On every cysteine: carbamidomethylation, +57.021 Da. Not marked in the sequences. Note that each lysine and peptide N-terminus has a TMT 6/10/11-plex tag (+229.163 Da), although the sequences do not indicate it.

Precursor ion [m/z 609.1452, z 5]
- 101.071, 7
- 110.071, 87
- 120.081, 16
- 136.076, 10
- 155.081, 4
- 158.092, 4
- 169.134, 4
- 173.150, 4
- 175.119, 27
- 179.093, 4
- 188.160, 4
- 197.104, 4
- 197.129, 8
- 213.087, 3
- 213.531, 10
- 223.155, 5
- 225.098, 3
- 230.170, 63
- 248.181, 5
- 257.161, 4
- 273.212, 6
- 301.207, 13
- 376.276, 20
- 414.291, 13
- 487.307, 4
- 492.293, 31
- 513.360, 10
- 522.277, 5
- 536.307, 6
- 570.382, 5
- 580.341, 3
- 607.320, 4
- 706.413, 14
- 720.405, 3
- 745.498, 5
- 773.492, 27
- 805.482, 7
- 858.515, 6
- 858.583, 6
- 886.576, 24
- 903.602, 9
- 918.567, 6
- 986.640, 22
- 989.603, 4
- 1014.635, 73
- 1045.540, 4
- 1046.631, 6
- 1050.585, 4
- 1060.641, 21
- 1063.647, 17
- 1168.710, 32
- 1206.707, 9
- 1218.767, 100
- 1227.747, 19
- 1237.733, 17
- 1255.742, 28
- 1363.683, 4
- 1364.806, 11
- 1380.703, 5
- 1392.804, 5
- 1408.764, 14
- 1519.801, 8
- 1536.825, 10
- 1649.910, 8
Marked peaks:
* 110.07 = imm(H)
* 1014.64 = b5
* 230.17 = intact tag
* 1168.71 = b7
* 492.29 = y4
* 1255.74 = b8
* 773.49 = b3
* 175.12 = y1
* 886.58 = b4
* 986.64 = a5
* 1227.75 = a8
* 1237.73 = b8-H2O
* 120.08 = imm(F)
* 1408.76 = y10
* 1364.81 = a9
* 1536.83 = y11
* 1206.71 = y8
* 1649.91 = y12
* 1519.80 = y11-NH3
* 101.07 = imm(Q)
* 858.58 = a4
* 1392.80 = b9
* 745.50 = a3
* 607.32 = y5
* 155.08 = PG internal
* 197.10 = SH-CO internal
* 158.09 = y1-NH3
* 257.16 = y2-NH3
* 487.31 = KE internal
* 720.41 = y6
* 225.10 = SH internal
Interpretation: GKELQPGSHIQSDKEIDAFVR - 99%
Modified residues: only the fixed ones
Formula: C126[13C]12H224N33[15N]3O40
Theoretical neutral mass: 3040.6914 Da
Mass error: -0.6 ppm
Intensity explained: 63%
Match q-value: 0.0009
From protein: Choline dehydrogenase, mitochondrial (CHDH, Q8NE62)
Protein positions: 483-503
Protein's organism: Homo sapiens

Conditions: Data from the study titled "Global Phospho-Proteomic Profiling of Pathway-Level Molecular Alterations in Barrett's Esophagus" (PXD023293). The biological material was derived from Homo sapiens. The sample: material: esophageal biopsy; multiplexed: Barrett's esophagus, paired adjacent normal and non-Barrett's control biopsies. Cleaved with trypsin. What were the spectra measured on? Q Exactive HF-X. Processing: isotope clusters collapsed and converted to charge 1; other peaks left as measured.